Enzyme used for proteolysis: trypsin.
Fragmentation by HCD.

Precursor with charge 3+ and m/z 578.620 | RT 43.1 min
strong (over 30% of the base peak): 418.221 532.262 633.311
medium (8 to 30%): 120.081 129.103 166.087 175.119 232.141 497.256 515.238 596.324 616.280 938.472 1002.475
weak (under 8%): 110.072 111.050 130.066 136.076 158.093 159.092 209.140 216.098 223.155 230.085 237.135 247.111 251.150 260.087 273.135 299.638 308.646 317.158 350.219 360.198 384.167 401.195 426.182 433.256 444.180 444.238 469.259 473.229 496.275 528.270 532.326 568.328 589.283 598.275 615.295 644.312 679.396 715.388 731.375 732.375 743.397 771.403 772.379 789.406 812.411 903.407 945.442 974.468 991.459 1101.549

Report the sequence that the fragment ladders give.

The precursor at m/z 578.620, charge 3+, has a neutral mass of 1732.838 Da.

Beginning at water plus a proton (19.018), read the y ions from the C-terminus:
y1 175.119: +156.101 = R
y2 232.141: +57.022 = G
y3 418.221: +186.080 = W
y4 532.262: +114.041 = N
y5 633.311: +101.049 = T
y6 732.375: +99.064 = V
y7 789.406: +57.031 = G
y9 991.459: +202.053 = a gap consistent with D + S
Subtract the last y ion from the whole peptide (MH+): 742.39 = an unassigned stretch

With a proton (1.007) as the starting point, the b ladder from the N-terminus reads:
b2 247.111: +246.104 = a gap consistent with M(+15.99) + V
b3 360.198: +113.087 = L/I
b4 497.256: +137.058 = H
b5 596.324: +99.068 = V
b6 743.397: +147.073 = F
b8 945.442: +202.045 = a gap consistent with D + S
b9 1002.475: +57.033 = G
b10 1101.549: +99.074 = V

These steps get as far as {246.104}LHVF{202.045}GVTNWGR, leaving the gaps open. L = Leu or Ile.

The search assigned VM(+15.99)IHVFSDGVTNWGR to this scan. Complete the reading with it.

VM(+15.99) weighs 246.104, for the gap of 246.104.
SD weighs 202.059, for the gap of 202.045.
The whole peptide comes to 1732.836 Da, against 1732.838 measured.

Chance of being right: 0.99
Identified fragments: 110.072 -> imm(H) | 120.081 -> imm(F) | 158.093 -> y1-NH3 | 159.092 -> imm(W) | 175.119 -> y1 | 209.140 -> int. HV-CO | 216.098 -> int. TN | 223.155 -> int. IH-CO | 232.141 -> y2 | 237.135 -> int. HV | 247.111 -> b2 | 251.150 -> int. IH | 260.087 -> int. SDG | 308.646 -> y5-NH3++ | 317.158 -> y5++ | 350.219 -> int. IHV | 360.198 -> b3 | 401.195 -> y3-NH3 | 418.221 -> y3 | 433.256 -> b4-CH4SO | 469.259 -> a4 | 473.229 -> b8++ | 497.256 -> b4 | 515.238 -> y4-NH3 | 532.262 -> y4 | 532.326 -> b5-CH4SO | 568.328 -> a5 | 596.324 -> b5 | 615.295 -> y5-H2O | 616.280 -> y5-NH3 | 633.311 -> y5 | 679.396 -> b6-CH4SO | 732.375 -> y6 | 743.397 -> b6 | 771.403 -> y7-H2O | 772.379 -> y7-NH3 | 789.406 -> y7 | 812.411 -> b7-H2O | 938.472 -> b9-CH4SO | 945.442 -> b8 | 991.459 -> y9 | 1002.475 -> b9 | 1101.549 -> b10